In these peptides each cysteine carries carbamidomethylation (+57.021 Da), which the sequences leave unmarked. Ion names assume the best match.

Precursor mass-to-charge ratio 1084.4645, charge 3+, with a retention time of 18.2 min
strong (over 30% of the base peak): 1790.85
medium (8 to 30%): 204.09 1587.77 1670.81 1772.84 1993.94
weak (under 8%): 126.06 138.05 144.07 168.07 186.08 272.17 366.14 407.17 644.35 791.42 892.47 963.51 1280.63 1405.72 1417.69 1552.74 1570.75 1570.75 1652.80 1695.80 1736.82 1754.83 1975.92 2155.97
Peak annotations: HexNAc fragment 138.05; HexNAc fragment 144.07; HexNAc-2H2O 168.07; HexNAc-H2O 186.08; HexNAc 204.09; y2 272.17; HexHexNAc 366.14; y5 644.35; y6 791.42; y7 892.47; y8 963.51; Y0 1587.77; Y1 1790.85; Y2 1993.94; Y3 2155.97
Proposed sequence: EMLHN[+1663.6082]ATFCLVPR (strong)
PTMs: an N-glycan of composition HexNAc5Hex4 on N5; Chemical formula: C133H215N25O64S2; Bond coverage: 5 of 12; Neutral mass: 3250.372 Da; Residues the ladder does not order: E1-N5, C9-V11, P12-R13

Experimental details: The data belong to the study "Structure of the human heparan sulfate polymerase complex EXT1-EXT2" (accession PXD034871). Sampled organism(s): Homo sapiens. Sample conditions: strain: FreeStyle 293-F; material: purified recombinant protein complex (EXT1-EXT2); genotype: co-expression of N-terminally truncated EXT1 and EXT2 (His-tagged, secreted); extract: in-gel trypsin digest. For digestion, trypsin was used. The instrument was Q Exactive.